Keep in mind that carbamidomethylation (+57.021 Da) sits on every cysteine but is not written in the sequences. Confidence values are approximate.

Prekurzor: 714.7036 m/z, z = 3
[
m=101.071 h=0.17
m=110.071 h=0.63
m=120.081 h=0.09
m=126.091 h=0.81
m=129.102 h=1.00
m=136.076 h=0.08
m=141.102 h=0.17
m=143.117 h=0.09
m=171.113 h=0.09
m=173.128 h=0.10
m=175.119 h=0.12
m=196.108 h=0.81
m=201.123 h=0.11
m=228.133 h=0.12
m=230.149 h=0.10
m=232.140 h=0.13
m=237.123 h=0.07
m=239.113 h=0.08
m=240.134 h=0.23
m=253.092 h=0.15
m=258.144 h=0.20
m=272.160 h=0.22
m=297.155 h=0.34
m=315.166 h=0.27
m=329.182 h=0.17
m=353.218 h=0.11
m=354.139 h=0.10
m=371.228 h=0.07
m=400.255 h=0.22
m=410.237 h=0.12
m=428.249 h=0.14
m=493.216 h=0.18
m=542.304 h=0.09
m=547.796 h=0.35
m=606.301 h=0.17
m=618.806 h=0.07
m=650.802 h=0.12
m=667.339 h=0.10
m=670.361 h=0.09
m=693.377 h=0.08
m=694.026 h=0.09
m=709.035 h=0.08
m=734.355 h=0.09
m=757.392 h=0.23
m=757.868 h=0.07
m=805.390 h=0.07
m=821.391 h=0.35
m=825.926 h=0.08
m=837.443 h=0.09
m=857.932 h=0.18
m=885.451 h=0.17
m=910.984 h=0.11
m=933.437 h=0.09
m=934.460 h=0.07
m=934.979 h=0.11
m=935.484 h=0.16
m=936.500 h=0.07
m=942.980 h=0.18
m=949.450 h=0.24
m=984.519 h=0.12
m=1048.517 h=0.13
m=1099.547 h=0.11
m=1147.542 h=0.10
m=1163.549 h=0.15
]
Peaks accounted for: 101.071: immonium Q; 110.071: immonium H; 143.117: internal GL-28; 171.113: internal GL; 173.128: internal LS-28; 175.119: y1; 201.123: internal LS; 228.133: internal VQ; 230.149: a2; 232.140: y2; 239.113: internal TH; 240.134: b2-18; 253.092: internal HD; 258.144: b2; 297.155: b3-18; 315.166: b3; 329.182: internal SQL; 354.139: internal THD; 371.228: b7^2; 400.255: a4; 410.237: b4-18; 428.249: b4; 493.216: y4; 542.304: y5-64; 547.796: b10^2; 606.301: y5; 618.806: y11-64^2; 650.802: y11^2; 670.361: y6-64; 734.355: y6; 757.392: y7-64; 757.868: y13^2; 821.391: y7; 825.926: y15-64^2; 857.932: y15^2; 885.451: y8-64; 910.984: y17-64^2; 934.460: y17-17^2; 942.980: y17^2; 949.450: y8; 984.519: y9-64; 1048.517: y9; 1099.547: y10-64; 1163.549: y10
Best hit: TK[Formyl]GLSILTHDVQSQLNM[Oxidation]GR
Estimated confidence: tentative
Other possibilities: [Formyl]-TKGLSILTHDVQSQLNM[Oxidation]GR [doubtful]; T[Formyl]KGLSILTHDVQSQLNM[Oxidation]GR [doubtful]
The site of the modification is ambiguous.
Organism: Homo sapiens
Neutral mass: 2141.089 Da

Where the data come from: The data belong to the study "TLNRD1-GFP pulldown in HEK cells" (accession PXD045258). Organism: Homo sapiens. Sample details: strain: HEK293T; material: cell lysate; genotype: transient expression of GFP-TLNRD1; treatment: GFP-TLNRD1 bait; medium: DMEM with 10% fetal bovine serum; extract: GFP-Trap pulldown. Protease: trypsin. Setup: Orbitrap Fusion Lumos, HCD.